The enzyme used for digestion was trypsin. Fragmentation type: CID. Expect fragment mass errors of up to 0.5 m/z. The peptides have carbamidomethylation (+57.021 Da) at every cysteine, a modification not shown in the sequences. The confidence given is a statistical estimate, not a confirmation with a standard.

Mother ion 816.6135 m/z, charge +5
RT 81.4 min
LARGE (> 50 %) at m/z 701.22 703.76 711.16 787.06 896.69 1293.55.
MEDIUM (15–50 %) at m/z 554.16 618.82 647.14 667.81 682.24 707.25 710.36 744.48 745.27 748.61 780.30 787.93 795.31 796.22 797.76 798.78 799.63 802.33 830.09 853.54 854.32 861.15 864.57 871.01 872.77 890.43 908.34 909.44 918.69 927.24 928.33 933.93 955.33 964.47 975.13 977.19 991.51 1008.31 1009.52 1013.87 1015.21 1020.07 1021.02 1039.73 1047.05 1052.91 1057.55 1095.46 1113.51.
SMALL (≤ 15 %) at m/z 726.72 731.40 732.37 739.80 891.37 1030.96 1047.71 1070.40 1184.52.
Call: KPCPVQIVLAHEDDHNFELDEEALEQILLQEHIR picked at isotope +1
Estimated probability: 85%
Alternatives: none in contention
Modifications: only the fixed ones
Chemical formula: C179H281N49O58S
Observed mass: 4078.031 Da (M+1 peak)
Peak identities: y4 or b10++ (554.16), b17+++ (667.81), y5 (682.24), b6 (710.36), b13++ (744.48), b20+++ (787.06), y6 (795.31), b21+++ (830.09), y14++ (861.15), y21+++ (864.57), b22+++ (872.77), b23+++ (896.69), y7 (908.34), y7 iso1 (909.44), y16++ (975.13), y25+++ (1015.21), b26+++ (1020.07), y17++ (1039.73), y26+++ (1052.91)